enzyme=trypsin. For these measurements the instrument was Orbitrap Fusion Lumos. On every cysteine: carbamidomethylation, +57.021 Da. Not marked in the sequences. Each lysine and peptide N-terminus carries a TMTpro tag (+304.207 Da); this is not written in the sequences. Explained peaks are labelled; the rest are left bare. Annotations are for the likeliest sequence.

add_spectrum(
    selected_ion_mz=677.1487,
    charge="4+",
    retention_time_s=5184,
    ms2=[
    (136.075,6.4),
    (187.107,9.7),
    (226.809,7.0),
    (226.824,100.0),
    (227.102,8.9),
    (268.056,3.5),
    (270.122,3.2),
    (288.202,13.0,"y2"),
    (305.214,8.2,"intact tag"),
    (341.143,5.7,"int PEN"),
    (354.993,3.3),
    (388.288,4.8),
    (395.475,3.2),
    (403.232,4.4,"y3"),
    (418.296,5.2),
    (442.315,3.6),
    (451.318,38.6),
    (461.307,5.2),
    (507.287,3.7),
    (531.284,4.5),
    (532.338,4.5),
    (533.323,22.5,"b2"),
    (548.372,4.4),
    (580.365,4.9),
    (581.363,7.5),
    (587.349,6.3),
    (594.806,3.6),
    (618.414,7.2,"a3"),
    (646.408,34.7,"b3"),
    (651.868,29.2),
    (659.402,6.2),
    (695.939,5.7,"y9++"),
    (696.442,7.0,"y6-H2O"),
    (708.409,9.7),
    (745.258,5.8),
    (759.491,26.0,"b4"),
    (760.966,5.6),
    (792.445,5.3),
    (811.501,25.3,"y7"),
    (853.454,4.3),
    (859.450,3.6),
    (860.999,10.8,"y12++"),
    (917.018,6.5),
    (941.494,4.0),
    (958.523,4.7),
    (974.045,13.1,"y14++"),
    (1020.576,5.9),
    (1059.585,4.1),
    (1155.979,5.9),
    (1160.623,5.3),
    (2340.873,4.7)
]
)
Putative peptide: VELLPENSEFKPIVVDLR [0.90]
Modified residues: only the fixed ones | Intensity explained: 34% | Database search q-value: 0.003